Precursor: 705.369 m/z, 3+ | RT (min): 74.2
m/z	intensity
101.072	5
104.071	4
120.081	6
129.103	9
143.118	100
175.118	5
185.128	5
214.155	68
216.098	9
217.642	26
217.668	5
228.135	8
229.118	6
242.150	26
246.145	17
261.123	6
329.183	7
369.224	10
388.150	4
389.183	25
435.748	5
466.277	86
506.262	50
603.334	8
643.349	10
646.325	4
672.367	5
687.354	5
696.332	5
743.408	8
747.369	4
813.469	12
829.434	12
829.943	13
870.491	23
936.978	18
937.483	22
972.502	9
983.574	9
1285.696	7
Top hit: (+57.02)-LASQGDSISSQLGPIHPPPR (85%); another sequence or form (15%)
Molecular formula: C91H148N28O30; Calculated mass: 2113.0916 Da; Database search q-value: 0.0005; Source protein: Far upstream element-binding protein 2 (KHSRP, Q92945); Protein positions: 123-142; Protein's organism: Homo sapiens; Stretches of unproven order: G5-D6, S7-I8, S9-Q11, P14-I15
Ions assigned: 143.118 is a1, 466.277 is y4, 214.155 is a2, 242.150 is b2, 870.491 is y8, 937.483 is y18(2+)+i, 936.978 is y18(2+), 829.943 is y16(2+)+i, 813.469 is y7, 829.434 is y16(2+), 369.224 is y3, 643.349 is y12(2+), 983.574 is y9, 216.098 is internal-SQ, 972.502 is y19(2+), 743.408 is y14(2+), 603.334 is y5, 1285.696 is y12, 329.183 is b3, 101.072 is immonium Q, 435.748 is y8(2+), 175.118 is y1

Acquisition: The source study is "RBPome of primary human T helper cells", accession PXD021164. The sample was obtained from Homo sapiens. Recorded for this sample: material: CD4+ T helper cells (TH0 culture); treatment: UV crosslinking; extract: oligo-dT RNA interactome capture eluate, RNase treated. Proteolysis: trypsin. Acquisition details: instrument Q Exactive HF, fragmentation HCD.